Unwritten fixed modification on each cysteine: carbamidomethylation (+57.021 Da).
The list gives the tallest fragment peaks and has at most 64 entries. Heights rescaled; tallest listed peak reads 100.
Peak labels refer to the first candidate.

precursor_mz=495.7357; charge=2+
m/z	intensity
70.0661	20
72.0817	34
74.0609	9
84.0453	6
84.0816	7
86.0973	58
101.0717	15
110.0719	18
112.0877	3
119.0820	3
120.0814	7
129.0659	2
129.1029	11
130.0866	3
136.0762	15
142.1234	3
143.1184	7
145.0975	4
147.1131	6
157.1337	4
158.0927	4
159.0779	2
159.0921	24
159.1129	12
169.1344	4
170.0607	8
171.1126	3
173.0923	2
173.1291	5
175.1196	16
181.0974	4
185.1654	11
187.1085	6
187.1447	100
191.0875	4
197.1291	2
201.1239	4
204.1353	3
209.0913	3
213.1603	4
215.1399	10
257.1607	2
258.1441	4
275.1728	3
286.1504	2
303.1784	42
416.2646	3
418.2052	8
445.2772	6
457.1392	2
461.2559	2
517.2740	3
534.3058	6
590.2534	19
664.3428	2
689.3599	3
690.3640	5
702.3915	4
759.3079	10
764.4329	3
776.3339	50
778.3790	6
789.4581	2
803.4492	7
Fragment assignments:
* 74.06 = a1
* 84.05 = Q-NH3 immonium
* 86.10 = L/I immonium
* 101.07 = Q immonium
* 112.09 = R-NH3 immonium
* 158.09 = y1-NH3
* 159.09 = W immonium
* 175.12 = y1
* 187.14 = a2
* 197.13 = b2-H2O
* 215.14 = b2
* 286.15 = y2-NH3
* 303.18 = y2
* 418.21 = y3
* 590.25 = y5
* 759.31 = y6-NH3
* 776.33 = y6
Candidate sequences:
* TIWGDDQR | very high
Theoretical neutral mass: 989.4567 Da | Share of listed intensity explained: 57% | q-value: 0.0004 | Protein: Acetyl-coenzyme A synthetase (acsA2, A0ABY3Z215) | Residues: 496-503 | Organism: Streptomyces rimosus | Measured neutral mass: 989.457 Da

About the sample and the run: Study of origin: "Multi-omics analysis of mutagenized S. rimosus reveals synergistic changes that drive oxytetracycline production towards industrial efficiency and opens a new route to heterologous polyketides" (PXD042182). The biological material was derived from Streptomyces rimosus subsp. rimosus. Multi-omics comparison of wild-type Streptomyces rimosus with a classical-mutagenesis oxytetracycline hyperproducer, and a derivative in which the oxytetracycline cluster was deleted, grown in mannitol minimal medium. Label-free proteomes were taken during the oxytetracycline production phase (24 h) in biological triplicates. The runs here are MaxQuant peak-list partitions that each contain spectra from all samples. Sample conditions: material: cells. Proteins were subjected to digestion with trypsin. Recorded on Q Exactive HF. Fragment peaks have been charge-reduced to 1+ wherever their charge could be determined.